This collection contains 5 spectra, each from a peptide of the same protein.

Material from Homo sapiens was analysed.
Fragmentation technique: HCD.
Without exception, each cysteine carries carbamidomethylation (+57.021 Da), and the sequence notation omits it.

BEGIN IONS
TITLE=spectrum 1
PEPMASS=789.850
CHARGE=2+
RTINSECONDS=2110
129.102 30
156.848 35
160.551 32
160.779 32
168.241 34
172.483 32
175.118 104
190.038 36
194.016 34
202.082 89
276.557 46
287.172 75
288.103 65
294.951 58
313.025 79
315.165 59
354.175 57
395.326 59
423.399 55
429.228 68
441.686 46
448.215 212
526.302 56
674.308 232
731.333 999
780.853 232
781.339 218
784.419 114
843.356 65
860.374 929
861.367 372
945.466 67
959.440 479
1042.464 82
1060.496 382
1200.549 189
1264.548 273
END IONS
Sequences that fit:
- SGGLGM(ox)TVEGPEGSER (90%)
Ions assigned: 731.333 = y7; 860.374 = y8; 959.440 = y9; 1060.496 = y10; 1264.548 = y12; 780.853 = parent-H2O²⁺; 674.308 = y6; 781.339 = parent-NH3²⁺; 448.215 = y4; 1200.549 = y12-CH4SO; 175.118 = y1; 202.082 = b3; 287.172 = a4; 843.356 = y8-NH3; 315.165 = b4; 354.175 = b5-H2O

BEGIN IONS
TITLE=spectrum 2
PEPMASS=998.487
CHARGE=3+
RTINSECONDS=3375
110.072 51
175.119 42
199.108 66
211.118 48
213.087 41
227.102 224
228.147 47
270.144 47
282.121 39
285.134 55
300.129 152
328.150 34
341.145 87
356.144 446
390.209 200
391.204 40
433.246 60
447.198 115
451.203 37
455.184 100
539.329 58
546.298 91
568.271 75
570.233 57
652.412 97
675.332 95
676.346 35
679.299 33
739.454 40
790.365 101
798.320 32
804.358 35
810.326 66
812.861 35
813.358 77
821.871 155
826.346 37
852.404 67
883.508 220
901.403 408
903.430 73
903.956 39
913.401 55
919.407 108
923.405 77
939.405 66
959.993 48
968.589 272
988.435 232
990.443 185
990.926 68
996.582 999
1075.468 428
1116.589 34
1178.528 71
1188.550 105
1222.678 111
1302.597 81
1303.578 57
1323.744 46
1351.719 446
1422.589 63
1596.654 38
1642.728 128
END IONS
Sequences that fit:
- ARPTILSSGLPEEPDQNLSSPEEVFHSG (99%)
Ions assigned: 996.582 = b10; 356.144 = int. PEE; 1351.719 = b13; 1075.468 = y10; 901.403 = y8; 968.589 = a10; 988.435 = y9; 227.102 = int. PE; 990.443 = y18-H2O²⁺; 821.871 = y15²⁺; 300.129 = y3; 1642.728 = y15; 447.198 = y4; 1222.678 = b12; 1188.550 = y11; 652.412 = b6; 341.145 = int. PDQ; 1302.597 = y12; 813.358 = y15-NH3²⁺; 568.271 = int. PDQNL; 990.926 = y18-NH3²⁺; 199.108 = int. PT; 433.246 = b9-H2O²⁺; 539.329 = b5; 285.134 = int. FH; 110.072 = imm. H; 959.993 = b18²⁺; 211.118 = b2-NH3; 228.147 = b2; 213.087 = int. PD; 282.121 = y3-H2O; 451.203 = y8²⁺; 804.358 = y7; 812.861 = y15-H2O²⁺

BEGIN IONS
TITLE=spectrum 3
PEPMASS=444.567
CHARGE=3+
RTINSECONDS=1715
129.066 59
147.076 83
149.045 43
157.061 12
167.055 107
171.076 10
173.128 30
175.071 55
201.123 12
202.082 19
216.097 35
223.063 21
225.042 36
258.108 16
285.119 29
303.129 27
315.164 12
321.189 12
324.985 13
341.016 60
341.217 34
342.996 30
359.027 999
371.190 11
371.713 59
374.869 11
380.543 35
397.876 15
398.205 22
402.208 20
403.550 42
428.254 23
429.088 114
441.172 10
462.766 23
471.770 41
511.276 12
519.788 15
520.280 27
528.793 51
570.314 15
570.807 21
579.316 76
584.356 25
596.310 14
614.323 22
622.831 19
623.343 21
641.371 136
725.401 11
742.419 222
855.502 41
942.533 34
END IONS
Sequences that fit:
- SSTNSLTGSRPPK (99%)
Ions assigned: 742.419 = y7; 641.371 = y6; 147.076 = a2; 579.316 = y11²⁺; 371.713 = y7²⁺; 175.071 = b2; 528.793 = y10²⁺; 471.770 = y9²⁺; 855.502 = y8; 942.533 = y9; 341.217 = y3; 285.119 = int. STN-H2O; 303.129 = int. STN; 520.280 = y10-NH3²⁺; 584.356 = y5; 462.766 = y9-H2O²⁺; 428.254 = y8²⁺; 614.323 = y12-NH3²⁺; 570.807 = y11-NH3²⁺; 402.208 = int. TGSR; 622.831 = y12²⁺; 258.108 = b3-H2O; 519.788 = y10-H2O²⁺; 570.314 = y11-H2O²⁺; 321.189 = y6²⁺; 315.164 = int. NSL; 157.061 = b2-H2O

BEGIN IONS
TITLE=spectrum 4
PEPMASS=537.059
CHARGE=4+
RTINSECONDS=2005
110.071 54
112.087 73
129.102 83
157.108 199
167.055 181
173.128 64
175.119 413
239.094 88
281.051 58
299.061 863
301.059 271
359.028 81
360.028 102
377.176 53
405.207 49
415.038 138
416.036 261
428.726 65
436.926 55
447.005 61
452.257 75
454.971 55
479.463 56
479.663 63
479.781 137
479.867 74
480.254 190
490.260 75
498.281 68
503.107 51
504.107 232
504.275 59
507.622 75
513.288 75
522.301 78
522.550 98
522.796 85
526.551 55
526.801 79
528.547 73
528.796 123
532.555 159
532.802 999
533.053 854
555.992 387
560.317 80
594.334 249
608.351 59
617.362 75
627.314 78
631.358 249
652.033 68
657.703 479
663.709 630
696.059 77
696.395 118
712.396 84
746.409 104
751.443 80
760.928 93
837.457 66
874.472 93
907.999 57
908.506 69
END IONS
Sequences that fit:
- RPPEKPPRPPRPLHLSDR (99%)
Ions assigned: 532.802 = parent-NH3⁴⁺; 533.053 = parent-NH3⁴⁺ iso1; 663.709 = y17³⁺; 657.703 = b17³⁺; 175.119 = y1; 555.992 = y14³⁺; 631.358 = y16³⁺; 594.334 = y10²⁺; 157.108 = y1-H2O; 480.254 = b4; 532.555 = parent-H2O⁴⁺; 479.781 = b8²⁺; 760.928 = y13-NH3²⁺; 712.396 = y12-NH3²⁺; 751.443 = b13-NH3²⁺; 627.314 = y5; 513.288 = y13³⁺; 452.257 = a4; 490.260 = y4; 112.087 = imm. R-NH3; 837.457 = y7; 608.351 = b5; 436.926 = b11³⁺; 110.071 = imm. H; 377.176 = y3

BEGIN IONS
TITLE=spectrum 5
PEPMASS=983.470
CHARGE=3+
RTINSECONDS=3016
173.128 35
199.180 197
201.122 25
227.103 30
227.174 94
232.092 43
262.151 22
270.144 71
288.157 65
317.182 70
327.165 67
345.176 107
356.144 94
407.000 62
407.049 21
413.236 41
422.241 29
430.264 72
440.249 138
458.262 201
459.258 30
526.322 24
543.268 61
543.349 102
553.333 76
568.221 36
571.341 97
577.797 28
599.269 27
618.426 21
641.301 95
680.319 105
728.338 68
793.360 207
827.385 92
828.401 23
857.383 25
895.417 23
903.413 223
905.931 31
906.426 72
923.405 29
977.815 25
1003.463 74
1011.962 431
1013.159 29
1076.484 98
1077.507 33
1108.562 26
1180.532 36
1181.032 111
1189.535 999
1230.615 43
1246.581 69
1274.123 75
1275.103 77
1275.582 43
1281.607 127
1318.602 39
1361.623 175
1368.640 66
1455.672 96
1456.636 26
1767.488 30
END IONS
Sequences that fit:
- ILSSGLPEEPDQNLSSPEEVFHSGHSR (99%)
Ions assigned: 1189.535 = y21²⁺; 1011.962 = y18²⁺; 458.262 = b5; 199.180 = a2; 1361.623 = y25²⁺; 440.249 = b5-H2O; 1281.607 = y11; 1181.032 = y21-NH3²⁺; 345.176 = int. LSSG; 680.319 = y6; 543.349 = a6; 1076.484 = y19²⁺; 571.341 = b6; 1455.672 = y13; 641.301 = y11²⁺; 356.144 = int. PEE; 227.174 = b2; 827.385 = y7; 553.333 = b6-H2O; 1003.463 = y18-NH3²⁺; 430.264 = a5; 270.144 = int. LSS-H2O; 728.338 = y13²⁺; 1368.640 = y12; 288.157 = int. LSS; 543.268 = y5; 232.092 = int. SSG; 1275.582 = b24²⁺; 568.221 = int. PEEPD; 1180.532 = y21-H2O²⁺; 173.128 = int. LS-CO; 905.931 = y16²⁺; 227.103 = int. PE; 977.815 = parent-NH3³⁺; 201.122 = int. LS; 262.151 = y2

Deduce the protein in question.
Early estrogen-induced gene 1 protein (EEIG1, Q5T9C2).

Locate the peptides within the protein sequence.
SSTNSLTGSRPPK (185-197), ARPTILSSGLPEEPDQNLSSPEEVFHSG (198-225), ILSSGLPEEPDQNLSSPEEVFHSGHSR (202-228), SGGLGMTVEGPEGSER (268-283), RPPEKPPRPPRPLHLSDR (286-303).

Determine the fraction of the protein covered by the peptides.
They cover 78 of 384 residues (20%).